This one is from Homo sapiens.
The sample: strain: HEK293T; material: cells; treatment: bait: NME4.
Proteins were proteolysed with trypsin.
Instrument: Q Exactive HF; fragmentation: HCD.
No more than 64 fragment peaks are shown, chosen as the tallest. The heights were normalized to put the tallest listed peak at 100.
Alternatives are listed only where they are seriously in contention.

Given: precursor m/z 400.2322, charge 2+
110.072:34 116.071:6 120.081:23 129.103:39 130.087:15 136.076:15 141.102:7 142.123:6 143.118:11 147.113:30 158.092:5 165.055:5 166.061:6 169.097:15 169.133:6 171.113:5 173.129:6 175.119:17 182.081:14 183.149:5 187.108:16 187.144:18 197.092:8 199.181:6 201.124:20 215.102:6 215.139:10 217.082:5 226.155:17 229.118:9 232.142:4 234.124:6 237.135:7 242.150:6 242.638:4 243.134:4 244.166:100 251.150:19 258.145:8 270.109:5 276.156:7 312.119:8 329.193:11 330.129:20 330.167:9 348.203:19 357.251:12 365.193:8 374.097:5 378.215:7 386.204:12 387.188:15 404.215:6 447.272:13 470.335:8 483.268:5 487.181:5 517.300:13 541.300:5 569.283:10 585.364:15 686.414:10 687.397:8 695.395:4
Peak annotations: 147.113 y1 +K, 244.166 y2 +P, 357.251 y3 +L, 470.335 y4 +I, 585.364 y5 +D, 686.414 y6 +T, 215.102 b2 +(ac)-AT, 330.129 b3 +D, 129.103 y1-H2O, 130.087 y1-NH3, 226.155 y2-H2O, 197.092 b2-H2O, 312.119 b3-H2O, 187.108 a2, 330.167 TDI internal
Likeliest peptide: (ac)-ATDILPK [85%] / other [15%]
Mods: acetylation on the N-terminus; Elemental formula: C36H62N8O12; Calculated monoisotopic mass: 798.4487 Da; Explained intensity: 40%; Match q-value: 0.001; Source protein: Heat shock protein 75 kDa, mitochondrial (TRAP1, Q12931); Protein positions: 376-382; Species: Homo sapiens; Precursor neutral mass: 798.450 Da; Residues the ladder does not order: none